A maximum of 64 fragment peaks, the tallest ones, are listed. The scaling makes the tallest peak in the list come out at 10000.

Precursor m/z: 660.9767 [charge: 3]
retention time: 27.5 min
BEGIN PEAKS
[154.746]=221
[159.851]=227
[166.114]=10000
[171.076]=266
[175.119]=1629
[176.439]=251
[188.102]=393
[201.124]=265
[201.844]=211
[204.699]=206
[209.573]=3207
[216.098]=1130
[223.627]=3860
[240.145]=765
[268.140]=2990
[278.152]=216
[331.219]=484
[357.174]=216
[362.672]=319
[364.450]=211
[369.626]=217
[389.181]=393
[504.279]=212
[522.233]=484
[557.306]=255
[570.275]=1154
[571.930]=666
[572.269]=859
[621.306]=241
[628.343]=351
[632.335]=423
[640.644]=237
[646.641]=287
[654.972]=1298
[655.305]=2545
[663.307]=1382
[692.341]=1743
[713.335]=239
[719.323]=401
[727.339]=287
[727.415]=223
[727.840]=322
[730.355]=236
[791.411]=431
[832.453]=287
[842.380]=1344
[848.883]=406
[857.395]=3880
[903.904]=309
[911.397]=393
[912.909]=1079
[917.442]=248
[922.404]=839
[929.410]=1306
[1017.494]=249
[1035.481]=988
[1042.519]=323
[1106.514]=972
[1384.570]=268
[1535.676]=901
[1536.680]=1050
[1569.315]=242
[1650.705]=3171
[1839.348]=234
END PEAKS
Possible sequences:
1. [Gln->pyro-Glu]-QRPYQGESLGGTYDDRR	very strong
PTMs: cyclisation to pyroglutamate on the N-terminus
Calculated mass: 1979.9086 Da
Mass error: -0.1 ppm
Explained intensity: 75%
Protein match: Chaperone protein dnaK3 (dnaK3, P73098)
Position in protein: 696-712
Taxon: Synechocystis sp.
Stretches of unproven order: Q1-R2, P3-Y4, L9-T12, Y13-D14
What each peak is: {"166.11": "y2 2+", "175.12": "y1", "201.12": "internal SL", "216.10": "internal GGT", "223.63": "y3 2+", "240.15": "a2", "268.14": "b2", "331.22": "y2", "357.17": "b6 2+", "362.67": "y5 2+", "389.18": "internal PYQ", "570.28": "y10 2+", "571.93": "y15 3+", "572.27": "y15 3+ isotope", "654.97": "prec-H2O 3+", "655.31": "prec-NH3 3+", "663.31": "y12 2+", "713.34": "b6", "727.34": "y13 2+", "727.84": "y13 2+ isotope", "842.38": "b7", "848.88": "y15-NH3 2+", "857.40": "y15 2+", "903.90": "b16 2+", "911.40": "b8-H2O", "922.40": "y8-NH3", "929.41": "b8", "1035.48": "y9-NH3", "1535.68": "b14", "1536.68": "b14 isotope", "1650.71": "b15"}

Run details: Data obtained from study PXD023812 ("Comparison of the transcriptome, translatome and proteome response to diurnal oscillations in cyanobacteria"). Organism(s): Synechocystis sp. PCC 6803 substr. GT-I. Conditions of this sample: strain: PCC 6803 substrain GT-I; material: cells; medium: BG-11; setting: turbidostat photobioreactor, artificial day-night light regime, 7% CO2. The enzyme used for digestion was trypsin. Fragmentation by HCD; spectra measured on Q Exactive HF.